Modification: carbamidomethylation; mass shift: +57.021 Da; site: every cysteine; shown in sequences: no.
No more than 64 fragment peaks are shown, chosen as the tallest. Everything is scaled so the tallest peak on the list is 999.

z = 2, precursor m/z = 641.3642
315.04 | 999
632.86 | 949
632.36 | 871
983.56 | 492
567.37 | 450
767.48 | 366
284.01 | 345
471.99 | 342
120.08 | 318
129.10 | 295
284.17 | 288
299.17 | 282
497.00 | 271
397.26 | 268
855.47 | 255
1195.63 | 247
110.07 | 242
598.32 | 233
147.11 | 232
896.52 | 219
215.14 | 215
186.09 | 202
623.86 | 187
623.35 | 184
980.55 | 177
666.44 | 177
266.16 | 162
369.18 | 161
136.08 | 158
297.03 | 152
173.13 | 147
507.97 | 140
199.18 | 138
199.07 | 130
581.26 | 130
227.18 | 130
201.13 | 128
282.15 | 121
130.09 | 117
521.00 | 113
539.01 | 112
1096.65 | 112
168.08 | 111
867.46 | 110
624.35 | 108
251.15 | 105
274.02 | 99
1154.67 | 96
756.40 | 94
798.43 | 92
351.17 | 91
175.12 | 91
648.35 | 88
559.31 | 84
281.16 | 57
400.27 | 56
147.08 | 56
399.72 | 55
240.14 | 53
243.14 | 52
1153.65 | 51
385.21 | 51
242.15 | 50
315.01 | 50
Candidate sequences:
- QGLSETVGILHK | 0.99
Chemical formula: C56H96N16O18; Intensity explained: 55%; Cleavages seen: 9 of 11; Residues whose order the peaks leave open: Q1-G2, G8-I9
Peak annotations: 110.07 immonium H; 129.10 y1-H2O+; 130.09 y1-NH3+; 147.11 y1+; 168.08 b2-H2O+; 173.13 int(LS-CO); 186.09 b2+; 199.18 int(IL-CO); 201.13 int(LS); 227.18 int(IL); 251.15 int(LH); 266.16 y2-H2O+; 281.16 b3-H2O+; 282.15 b3-NH3+; 284.17 y2+; 299.17 b3+; 369.18 b4-NH3+; 397.26 y3+; 559.31 b11-H2O++; 567.37 y5+; 632.36 prec-H2O++; 632.86 prec-H2O++ M+1; 666.44 y6+; 767.48 y7+; 867.46 b9-H2O+; 896.52 y8+; 980.55 b10-H2O+; 983.56 y9+; 1096.65 y10+

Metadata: Material from Homo sapiens was analysed. Fragmentation by HCD.